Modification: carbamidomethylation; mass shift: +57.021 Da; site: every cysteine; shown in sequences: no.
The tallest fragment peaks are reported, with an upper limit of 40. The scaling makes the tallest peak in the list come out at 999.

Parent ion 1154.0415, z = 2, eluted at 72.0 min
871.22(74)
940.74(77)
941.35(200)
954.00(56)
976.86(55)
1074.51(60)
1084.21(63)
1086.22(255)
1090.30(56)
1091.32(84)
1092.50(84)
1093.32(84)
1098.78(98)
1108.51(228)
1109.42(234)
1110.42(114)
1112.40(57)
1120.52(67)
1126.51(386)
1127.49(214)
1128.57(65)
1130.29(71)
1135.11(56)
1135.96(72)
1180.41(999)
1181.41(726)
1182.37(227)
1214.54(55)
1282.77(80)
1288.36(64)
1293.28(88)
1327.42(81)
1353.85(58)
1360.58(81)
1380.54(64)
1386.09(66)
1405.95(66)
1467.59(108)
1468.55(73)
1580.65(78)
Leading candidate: LDGNPLTQSSLPPDMYECLR at M+1
Estimated confidence: fairly confident
Modified residues: only the fixed ones
Neutral mass: 2306.068 Da (M+1 peak)
Order not fixed by the main ion series: L1-N4, P5-Q8, S10-L11, P12-D14, M15-R20
Fragment matches:
- y6, 871.22
- y16(2+), 954.00
- b11-18, 1108.51
- b11-17, 1109.42
- b11-17 iso1, 1110.42
- b11, 1126.51
- b11 iso1, 1127.49
- y9, 1180.41
- y9 iso1, 1181.41
- y11, 1380.54
- y12, 1467.59
- y12 iso1, 1468.55

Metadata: Enzymatic digestion was performed using trypsin. The spectra were recorded with CID fragmentation. Fragment m/z values are accurate only to about 0.5.